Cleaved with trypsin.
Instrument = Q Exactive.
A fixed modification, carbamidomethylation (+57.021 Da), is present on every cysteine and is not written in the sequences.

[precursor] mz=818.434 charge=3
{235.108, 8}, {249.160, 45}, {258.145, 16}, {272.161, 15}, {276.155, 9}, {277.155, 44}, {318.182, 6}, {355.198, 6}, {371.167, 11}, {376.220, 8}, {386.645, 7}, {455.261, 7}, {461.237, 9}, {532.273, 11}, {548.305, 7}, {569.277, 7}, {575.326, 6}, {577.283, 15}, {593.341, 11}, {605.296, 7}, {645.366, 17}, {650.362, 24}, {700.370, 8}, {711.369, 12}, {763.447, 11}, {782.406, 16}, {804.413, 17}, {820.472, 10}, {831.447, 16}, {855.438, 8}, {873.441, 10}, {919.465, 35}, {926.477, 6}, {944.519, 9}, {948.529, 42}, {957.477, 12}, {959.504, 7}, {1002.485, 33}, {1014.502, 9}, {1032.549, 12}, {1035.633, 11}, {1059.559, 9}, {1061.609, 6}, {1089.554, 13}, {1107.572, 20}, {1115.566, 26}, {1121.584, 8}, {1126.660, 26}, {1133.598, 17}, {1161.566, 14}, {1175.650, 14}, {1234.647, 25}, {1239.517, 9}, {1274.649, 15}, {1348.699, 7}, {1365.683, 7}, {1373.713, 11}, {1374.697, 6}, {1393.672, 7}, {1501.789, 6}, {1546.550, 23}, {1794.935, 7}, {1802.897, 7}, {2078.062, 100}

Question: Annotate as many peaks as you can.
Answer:
276.155: y(2)
461.237: y(4)
532.273: y(5)
645.366: y(6)
873.441: y(8)
1002.485: y(9)
1115.566: y(10)
593.341: b(6)
650.362: b(7)
763.447: b(8)
820.472: b(9)
948.529: b(10)
1061.609: b(11)
1175.650: b(12)
1089.554: b(21)^2
258.145: y(2)-18
855.438: y(8)-18
575.326: b(6)-18
782.406: b(15)-17^2

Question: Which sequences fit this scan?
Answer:
* HTGALLGLGQINYIENNLANAEK 0.99